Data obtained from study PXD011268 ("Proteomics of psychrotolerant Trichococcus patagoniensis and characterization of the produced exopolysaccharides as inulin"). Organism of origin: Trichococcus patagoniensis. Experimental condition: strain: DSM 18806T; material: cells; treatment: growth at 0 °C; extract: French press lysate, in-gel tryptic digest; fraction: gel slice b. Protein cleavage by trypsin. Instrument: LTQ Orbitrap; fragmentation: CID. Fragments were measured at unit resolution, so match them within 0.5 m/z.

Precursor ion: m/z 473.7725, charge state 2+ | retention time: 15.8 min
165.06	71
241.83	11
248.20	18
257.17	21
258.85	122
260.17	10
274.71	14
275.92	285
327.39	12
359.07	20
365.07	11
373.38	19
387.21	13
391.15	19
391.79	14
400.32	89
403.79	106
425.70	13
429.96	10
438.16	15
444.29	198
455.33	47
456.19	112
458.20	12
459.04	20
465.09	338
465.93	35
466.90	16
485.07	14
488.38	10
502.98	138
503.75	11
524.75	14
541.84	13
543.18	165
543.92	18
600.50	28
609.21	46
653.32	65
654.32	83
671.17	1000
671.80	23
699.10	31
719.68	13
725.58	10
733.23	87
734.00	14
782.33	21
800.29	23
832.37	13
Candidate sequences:
1) FQQVPVTK (prob. 99%)
Molecular formula: C44H71N11O12; Error: +2.2 ppm; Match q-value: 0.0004; From protein: NADPH-dependent 2,4-dienoyl-CoA reductase/sulfur reductase-like enzyme (C8U37_10848, A0A2T5IKY5); Order not shown by the fragments: P5-V6
Peak annotations: y6+ at 671.17, b2+ at 275.92, y4+ at 444.29, y5+ at 543.18, b4+ at 502.98, b2-NH3+ at 258.85, b3+ at 403.79, y7++ at 400.32, y6-NH3+ at 654.32, y6-H2O+ at 653.32, b6+ at 699.10, b7+ at 800.29